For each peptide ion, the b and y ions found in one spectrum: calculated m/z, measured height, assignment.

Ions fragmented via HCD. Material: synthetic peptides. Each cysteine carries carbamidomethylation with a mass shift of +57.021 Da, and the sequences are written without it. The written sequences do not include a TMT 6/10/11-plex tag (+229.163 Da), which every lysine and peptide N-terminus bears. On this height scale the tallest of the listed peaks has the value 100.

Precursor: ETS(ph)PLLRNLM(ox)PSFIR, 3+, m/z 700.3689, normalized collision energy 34
175.119, 26 = y1+
288.203, 2 = y2+
359.213, 9 = b1+
435.271, 2 = y3+
460.260, 3 = b2+
553.794, 10 = b7++
575.313, 10 = y9++
610.816, 3 = b8++
619.356, 13 = y5+
627.259, 4 = b3+
631.856, 12 = y10++
736.924, 100 = y12++
740.875, 7 = b10++
766.392, 3 = y6+
832.918, 1 = b12++
837.396, 6 = b5+
879.476, 2 = y7+
906.452, 2 = b13++
950.480, 3 = b6+
962.994, 3 = b14++
993.519, 3 = y8+

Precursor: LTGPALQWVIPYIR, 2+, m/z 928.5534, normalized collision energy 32
175.119, 44 = y1+
288.203, 5 = y2+
343.254, 100 = b1+
444.302, 64 = b2+
451.266, 4 = y3+
501.323, 41 = b3+
548.319, 90 = y4+
661.403, 25 = y5+
669.413, 26 = b5+
678.395, 3 = y11++
757.430, 2 = y13++
760.472, 16 = y6+
782.497, 30 = b6+
910.556, 51 = b7+
946.551, 26 = y7+
1074.609, 29 = y8+
1096.635, 22 = b8+
1187.693, 15 = y9+
1195.704, 41 = b9+
1258.731, 5 = y10+
1308.788, 57 = b10+
1355.783, 32 = y11+
1412.805, 51 = y12+
1513.853, 78 = y13+
1568.904, 4 = b12+
1681.988, 7 = b13+

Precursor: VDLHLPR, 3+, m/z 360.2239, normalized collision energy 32
175.119, 28 = y1+
261.661, 39 = y4++
272.172, 43 = y2+
318.203, 6 = y5++
329.239, 9 = b1+
347.708, 7 = b4++
385.256, 46 = y3+
444.266, 100 = b2+
522.315, 14 = y4+
557.350, 42 = b3+
694.409, 4 = b4+
750.426, 2 = y6+

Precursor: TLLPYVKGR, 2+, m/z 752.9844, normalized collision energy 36
175.119, 10 = y1+
232.140, 4 = y2+
331.218, 39 = b1+
444.302, 64 = b2+
474.795, 8 = y6++
531.337, 3 = y7++
557.386, 59 = b3+
589.398, 3 = y3+
637.418, 5 = b7++
654.439, 2 = b4+
665.929, 5 = b8++
688.467, 4 = y4+
817.502, 5 = b5+
851.530, 4 = y5+
916.570, 5 = b6+
948.583, 100 = y6+
1061.667, 23 = y7+
1174.751, 27 = y8+
1273.828, 2 = b7+

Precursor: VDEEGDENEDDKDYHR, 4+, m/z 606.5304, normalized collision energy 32
156.593, 4 = y2++
175.119, 21 = y1+
238.124, 9 = y3++
312.178, 9 = y2+
329.239, 9 = b1+
444.266, 45 = b2+
474.267, 27 = y5++
475.241, 27 = y3+
531.780, 35 = y6++
555.583, 5 = y11+++
573.308, 100 = b3+
574.590, 5 = y12+++
589.294, 62 = y7++
590.268, 12 = y4+
653.815, 45 = y8++
702.351, 56 = b4+
710.836, 85 = y9++
759.372, 37 = b5+
775.358, 37 = y10++
832.871, 22 = y11++
861.382, 30 = y12++
874.399, 56 = b6+
974.937, 4 = b13++
1003.442, 18 = b7+
1056.468, 4 = b14++